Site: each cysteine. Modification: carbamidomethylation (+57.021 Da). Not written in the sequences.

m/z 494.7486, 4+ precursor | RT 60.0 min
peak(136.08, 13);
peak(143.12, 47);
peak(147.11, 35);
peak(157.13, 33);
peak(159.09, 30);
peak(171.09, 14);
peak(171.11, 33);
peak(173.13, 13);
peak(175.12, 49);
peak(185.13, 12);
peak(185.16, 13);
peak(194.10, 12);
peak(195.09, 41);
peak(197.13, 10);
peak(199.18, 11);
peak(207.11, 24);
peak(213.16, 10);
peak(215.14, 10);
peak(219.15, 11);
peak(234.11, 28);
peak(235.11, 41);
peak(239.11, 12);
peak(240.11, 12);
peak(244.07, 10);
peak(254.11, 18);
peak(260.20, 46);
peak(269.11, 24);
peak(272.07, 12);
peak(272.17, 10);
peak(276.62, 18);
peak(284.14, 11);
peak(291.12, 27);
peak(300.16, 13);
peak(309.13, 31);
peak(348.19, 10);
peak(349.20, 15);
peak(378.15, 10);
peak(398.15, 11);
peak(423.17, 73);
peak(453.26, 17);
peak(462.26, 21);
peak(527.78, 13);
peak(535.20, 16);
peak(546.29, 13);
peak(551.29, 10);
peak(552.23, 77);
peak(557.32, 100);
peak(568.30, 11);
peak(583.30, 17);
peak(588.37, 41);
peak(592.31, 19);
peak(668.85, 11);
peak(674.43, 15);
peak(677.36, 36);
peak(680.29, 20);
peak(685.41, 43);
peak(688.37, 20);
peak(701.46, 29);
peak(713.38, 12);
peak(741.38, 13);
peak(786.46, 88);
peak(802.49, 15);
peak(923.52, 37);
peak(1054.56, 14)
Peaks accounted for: {"143.12": "int GL-CO", "159.09": "immonium W", "171.11": "int GL", "175.12": "y(1)", "195.09": "b(2)", "239.11": "int HT", "269.11": "int MH", "276.62": "b(5)^2", "284.14": "int PW", "291.12": "b(3)-H2O", "300.16": "int GLE", "309.13": "b(3)", "398.15": "int EMH", "453.26": "y(7)-H2O^2", "462.26": "y(7)^2", "527.78": "y(8)^2", "535.20": "b(5)-NH3", "552.23": "b(5)", "557.32": "y(4)", "583.30": "y(9)-H2O^2", "592.31": "y(9)^2", "677.36": "y(11)^2", "680.29": "b(7)", "685.41": "y(5)", "741.38": "y(13)^2", "786.46": "y(6)", "923.52": "y(7)", "1054.56": "y(8)"}
Candidates:
1. HGNWGAGLEMHTKPWVR 0.99
Mods: none
Monoisotopic mass: 1974.9635 Da
Error: +0.9 ppm
Matched intensity: 56%
Backbone bonds with an ion: 13 of 16

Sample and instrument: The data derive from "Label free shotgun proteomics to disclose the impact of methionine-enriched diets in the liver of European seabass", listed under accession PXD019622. Source organism: Dicentrarchus labrax. The sample: material: liver; time: 85 days of feeding. Enzyme used for proteolysis: trypsin. Instrument of acquisition: Q Exactive.